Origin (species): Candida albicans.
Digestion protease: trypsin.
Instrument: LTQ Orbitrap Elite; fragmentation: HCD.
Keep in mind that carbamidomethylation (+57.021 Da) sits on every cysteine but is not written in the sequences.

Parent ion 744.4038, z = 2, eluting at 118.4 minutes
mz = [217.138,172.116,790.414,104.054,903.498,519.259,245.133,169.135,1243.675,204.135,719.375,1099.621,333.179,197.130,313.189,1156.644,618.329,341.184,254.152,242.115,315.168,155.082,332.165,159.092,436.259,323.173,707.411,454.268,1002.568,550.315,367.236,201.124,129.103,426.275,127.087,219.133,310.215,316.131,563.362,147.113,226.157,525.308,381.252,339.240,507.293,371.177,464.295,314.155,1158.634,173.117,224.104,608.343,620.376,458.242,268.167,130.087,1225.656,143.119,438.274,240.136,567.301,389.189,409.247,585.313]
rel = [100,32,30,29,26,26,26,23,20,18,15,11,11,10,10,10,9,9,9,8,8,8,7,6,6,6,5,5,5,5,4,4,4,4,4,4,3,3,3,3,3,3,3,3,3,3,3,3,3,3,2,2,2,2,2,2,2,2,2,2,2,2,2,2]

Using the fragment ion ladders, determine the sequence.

Neutral mass 1486.793 Da (precursor m/z 744.4038, 2+).

Stepping through the y ions from the C-terminus, beginning from water plus a proton (19.018):
y1 147.113: +128.095 = K
y2 204.135: +57.022 = G
y3 333.179: +129.044 = E
y4 519.259: +186.080 = W
y5 618.329: +99.070 = V
y6 719.375: +101.046 = T
y7 790.414: +71.039 = A
y8 903.498: +113.084 = L/I
y9 1002.568: +99.070 = V
y10 1099.621: +97.053 = P
y11 1156.644: +57.023 = G
y12 1243.675: +87.031 = S
Between the last y ion and the whole peptide (MH+): 244.13 = a gap consistent with F + P, or L/I + M

b-ion series, N-terminus onward, starting at 1.007 (a proton):
b2 245.133: +244.126 = a gap consistent with F + P, or L/I + M
b3 332.165: +87.032 = S
b4 389.189: +57.024 = G
b6 585.313: +196.124 = a gap consistent with P + V

Putting the steps together: [244.126]SGPVLATVWEGK. This is not a full sequence. Mass does not tell L from I, so L stands for either.

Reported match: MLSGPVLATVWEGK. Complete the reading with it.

244.126 Da is ML, whose residues add up to 244.125.
Total: 1486.785 Da calculated, 1486.793 Da from the precursor.

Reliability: 0.99
Peaks accounted for:
a2	217.14
y7	790.41
M immonium	104.05
y8	903.50
y4	519.26
b2	245.13
int. PV-28	169.14
y12	1243.68
y2	204.14
y6	719.38
y10	1099.62
y3	333.18
int. PV	197.13
y11	1156.64
y5	618.33
int. SGPV	341.18
int. GPV	254.15
int. SGP	242.12
y3-18	315.17
int. GP	155.08
b3	332.17
W immonium	159.09
y9	1002.57
y10^2+	550.32
int. GPVL	367.24
int. LS	201.12
y1-18	129.10
int. GP-28	127.09
int. PVL	310.22
int. WE	316.13
y1	147.11
int. PVLA	381.25
b4-18	371.18
b3-18	314.16
int. SGP-18	224.10
int. ATVW	458.24
y1-17	130.09
y12-18	1225.66
b6-18	567.30
b4	389.19
b6	585.31